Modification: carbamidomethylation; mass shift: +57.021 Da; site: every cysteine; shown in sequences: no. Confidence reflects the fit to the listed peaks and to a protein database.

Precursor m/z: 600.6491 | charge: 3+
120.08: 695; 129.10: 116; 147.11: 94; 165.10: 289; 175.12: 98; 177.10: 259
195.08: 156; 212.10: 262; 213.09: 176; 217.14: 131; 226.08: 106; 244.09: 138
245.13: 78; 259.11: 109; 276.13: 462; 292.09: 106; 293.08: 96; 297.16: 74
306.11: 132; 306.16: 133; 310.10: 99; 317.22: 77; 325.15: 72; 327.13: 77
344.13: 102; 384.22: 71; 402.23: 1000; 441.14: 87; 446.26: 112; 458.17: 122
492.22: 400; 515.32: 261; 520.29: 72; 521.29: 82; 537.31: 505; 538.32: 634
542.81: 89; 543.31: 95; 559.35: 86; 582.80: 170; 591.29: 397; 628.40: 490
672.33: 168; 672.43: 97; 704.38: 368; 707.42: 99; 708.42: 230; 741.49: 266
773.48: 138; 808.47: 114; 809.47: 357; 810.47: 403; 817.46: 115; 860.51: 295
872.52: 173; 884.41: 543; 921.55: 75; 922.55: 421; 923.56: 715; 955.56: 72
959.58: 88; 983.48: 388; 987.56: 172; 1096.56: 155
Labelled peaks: 175.12 = y1, 306.16 = y2, 492.22 = y4, 591.29 = y5, 704.38 = y6, 817.46 = y7, 672.33 = b6, 884.41 = b8, 983.48 = b9, 1096.56 = b10
Putative peptide: SALREDPDVILVGEMR, firm
Modified residues: none
Mass error: +0.4 ppm
Explained intensity: 19%
Bonds covered: 8 of 15
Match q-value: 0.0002
Protein match: PilT/PilU family type 4a pilus ATPase (GQ588_06160, A0A857DG41)
Protein's organism: Dehalobacter restrictus
Measured neutral mass: 1798.925 Da
Likely interfering peptide: NPDMIILPGTK (2+), giving 147.11 = y1, 212.10 = b2, 327.13 = b3, 402.23 = y4, 458.17 = b4, 515.32 = y5, 628.40 = y6, 741.49 = y7, 872.52 = y8, 987.56 = y9

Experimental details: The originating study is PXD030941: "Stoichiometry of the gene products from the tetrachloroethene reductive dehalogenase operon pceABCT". Sample species: Dehalobacter restrictus. The protein sample was treated with trypsin for digestion. Fragmentation by HCD; spectra measured on Orbitrap Exploris 480.